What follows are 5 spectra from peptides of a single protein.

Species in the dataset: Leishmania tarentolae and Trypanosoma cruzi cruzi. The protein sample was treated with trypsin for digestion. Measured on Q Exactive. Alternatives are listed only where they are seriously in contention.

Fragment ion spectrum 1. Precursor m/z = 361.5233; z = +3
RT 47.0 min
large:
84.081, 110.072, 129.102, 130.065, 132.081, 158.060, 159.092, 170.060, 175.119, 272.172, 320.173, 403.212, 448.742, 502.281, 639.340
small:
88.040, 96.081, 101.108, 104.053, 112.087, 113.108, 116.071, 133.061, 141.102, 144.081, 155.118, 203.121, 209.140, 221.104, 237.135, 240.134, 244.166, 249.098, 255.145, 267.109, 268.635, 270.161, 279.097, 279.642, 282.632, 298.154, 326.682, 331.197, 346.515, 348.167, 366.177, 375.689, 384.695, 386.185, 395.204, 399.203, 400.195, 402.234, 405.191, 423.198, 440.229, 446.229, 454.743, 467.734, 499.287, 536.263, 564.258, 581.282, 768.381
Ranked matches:
1. WKEHVMPR [near certain, 99%]
Annotated peaks:
175.12  y1+ +R
272.17  y2+ +P
403.21  y3+ +M
502.28  y4+ +V
639.34  y5+ +H
320.17  y5++
768.38  y6+ +E
384.70  y6++
448.74  y7++ +K
581.28  b4+
255.15  y2-NH3+
386.19  y3-NH3+
375.69  y6-H2O++
440.23  y7-NH3++
298.15  b2-NH3+
564.26  b4-NH3+
282.63  b4-NH3++
209.14  int. HV-CO
237.14  int. HV
249.10  int. EH-H2O
267.11  int. EH
348.17  int. EHV-H2O
366.18  int. EHV
395.20  int. KEH
84.08  Imm-K-NH3
101.11  Imm-K
104.05  Imm-M
110.07  Imm-H
112.09  Imm-R-NH3
159.09  Imm-W

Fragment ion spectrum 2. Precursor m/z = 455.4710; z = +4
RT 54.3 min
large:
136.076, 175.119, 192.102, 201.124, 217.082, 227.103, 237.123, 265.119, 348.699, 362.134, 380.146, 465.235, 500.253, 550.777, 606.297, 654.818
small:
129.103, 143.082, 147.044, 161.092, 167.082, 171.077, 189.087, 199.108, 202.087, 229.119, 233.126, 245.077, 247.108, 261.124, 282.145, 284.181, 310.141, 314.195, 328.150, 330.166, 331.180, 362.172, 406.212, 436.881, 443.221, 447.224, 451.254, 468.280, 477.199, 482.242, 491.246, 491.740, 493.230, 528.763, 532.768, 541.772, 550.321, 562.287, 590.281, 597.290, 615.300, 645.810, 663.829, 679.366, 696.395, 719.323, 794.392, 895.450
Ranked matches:
1. YTDIPETSTDEVHRR [near certain, 99%]
Annotated peaks:
175.12  y1+ +R
468.28  y3+ +HR
284.18  y4++ +V
696.40  y5+ +E
348.70  y5++
406.21  y6++ +D
500.25  y8++ +ST
550.78  y9++ +T
615.30  y10++ +E
663.83  y11++ +P
265.12  b2+ +YT
380.15  b3+ +D
493.23  b4+ +I
590.28  b5+ +P
719.32  b6+ +E
314.20  y2-NH3+
451.25  y3-NH3+
550.32  y4-NH3+
679.37  y5-NH3+
794.39  y6-NH3+
491.25  y8-H2O++
491.74  y8-NH3++
541.77  y9-H2O++
606.30  y10-H2O++
654.82  y11-H2O++
247.11  b2-H2O+
362.13  b3-H2O+
237.12  a2+
465.24  a4+
562.29  a5+
161.09  int. TS-CO
171.08  int. TS-H2O
189.09  int. TS
199.11  int. PE-CO
201.12  int. DI-CO
217.08  int. TD
227.10  int. PE
229.12  int. DI
245.08  int. DE
310.14  int. PET-H2O
328.15  int. PET
330.17  int. TDI
136.08  Imm-Y

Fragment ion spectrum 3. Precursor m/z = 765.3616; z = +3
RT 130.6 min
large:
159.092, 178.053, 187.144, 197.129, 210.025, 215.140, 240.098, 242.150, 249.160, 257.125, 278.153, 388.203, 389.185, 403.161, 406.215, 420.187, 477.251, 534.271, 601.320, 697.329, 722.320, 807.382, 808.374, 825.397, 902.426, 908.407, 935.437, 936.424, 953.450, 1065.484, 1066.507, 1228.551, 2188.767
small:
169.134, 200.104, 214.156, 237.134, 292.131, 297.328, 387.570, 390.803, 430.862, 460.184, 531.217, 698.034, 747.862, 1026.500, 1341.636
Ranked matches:
1. LTEKEWDYYIQQYGAQMK [near certain, 99%]
Annotated peaks:
278.15  y2+ +MK
406.22  y3+ +Q
477.25  y4+ +A
534.27  y5+ +G
697.33  y6+ +Y
825.40  y7+ +Q
953.45  y8+ +Q
215.14  b2+ +LT
601.32  b5+ +EKE
902.43  b7+ +WD
1065.48  b8+ +Y
1228.55  b9+ +Y
1341.64  b10+ +I
388.20  y3-H2O+
389.19  y3-NH3+
808.37  y7-NH3+
936.42  y8-NH3+
197.13  b2-H2O+
187.14  a2+
200.10  int. AQ
214.16  int. IQ-CO
242.15  int. IQ
257.13  int. QQ
292.13  int. QY
420.19  int. QQY
159.09  Imm-W

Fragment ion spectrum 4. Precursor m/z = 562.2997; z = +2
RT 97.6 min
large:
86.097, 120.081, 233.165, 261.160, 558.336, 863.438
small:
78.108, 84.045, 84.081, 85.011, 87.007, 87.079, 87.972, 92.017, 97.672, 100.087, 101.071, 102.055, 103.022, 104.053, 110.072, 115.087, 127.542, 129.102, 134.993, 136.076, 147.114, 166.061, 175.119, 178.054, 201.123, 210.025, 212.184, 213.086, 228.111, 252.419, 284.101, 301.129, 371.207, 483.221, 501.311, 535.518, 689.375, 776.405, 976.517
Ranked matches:
1. FLSSMGINVR [near certain, 99%]
Annotated peaks:
175.12  y1+ +R
501.31  y4+ +INV
558.34  y5+ +G
689.38  y6+ +M
776.41  y7+ +S
863.44  y8+ +S
976.52  y9+ +L
261.16  b2+ +FL
371.21  y3-NH3+
233.17  a2+
201.12  int. LS
86.10  Imm-L/I
104.05  Imm-M
120.08  Imm-F

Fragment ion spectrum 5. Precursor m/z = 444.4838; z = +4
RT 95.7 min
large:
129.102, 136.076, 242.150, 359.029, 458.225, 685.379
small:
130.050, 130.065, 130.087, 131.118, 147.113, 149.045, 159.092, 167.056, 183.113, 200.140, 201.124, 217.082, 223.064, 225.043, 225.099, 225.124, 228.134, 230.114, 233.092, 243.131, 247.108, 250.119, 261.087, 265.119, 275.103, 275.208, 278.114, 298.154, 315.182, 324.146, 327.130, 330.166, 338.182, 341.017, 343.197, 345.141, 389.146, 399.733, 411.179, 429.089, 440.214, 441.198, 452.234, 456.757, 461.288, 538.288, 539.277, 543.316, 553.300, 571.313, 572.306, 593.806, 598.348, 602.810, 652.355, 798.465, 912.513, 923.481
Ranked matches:
1. LQTDLEYNLSHWKK [near certain, 99%]
Annotated peaks:
147.11  y1+ +K
275.21  y2+ +K
461.29  y3+ +W
598.35  y4+ +H
685.38  y5+ +S
798.47  y6+ +L
399.73  y6++
912.51  y7+ +N
456.76  y7++
538.29  y8++ +Y
602.81  y9++ +E
242.15  b2+ +LQ
343.20  b3+ +T
458.23  b4+ +D
571.31  b5+ +L
129.10  y1-H2O+
130.09  y1-NH3+
593.81  y9-H2O++
225.12  b2-NH3+
440.21  b4-H2O+
441.20  b4-NH3+
553.30  b5-H2O+
543.32  a5+
183.11  int. LS-H2O
200.14  int. NL-CO
201.12  int. LS
217.08  int. TD
225.10  int. SH
228.13  int. NL
230.11  int. QT
250.12  int. YN-CO
278.11  int. YN
315.18  int. WK
324.15  int. HW
327.13  int. QTD-H2O
330.17  int. TDL
338.18  int. LSH
345.14  int. QTD
411.18  int. SHW
539.28  int. SHWK
136.08  Imm-Y
159.09  Imm-W

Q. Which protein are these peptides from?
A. Large ribosomal subunit protein mL43 (LtaPh_3120200, A0A640KQ43, Leishmania tarentolae).

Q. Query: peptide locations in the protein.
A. FLSSMGINVR (73-82), LTEKEWDYYIQQYGAQMK (137-154), YTDIPETSTDEVHRR (167-181), WKEHVMPR (182-189), LQTDLEYNLSHWKK (190-203).

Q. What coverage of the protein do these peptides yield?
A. The protein has 262 residues and they cover 65 of them (25%).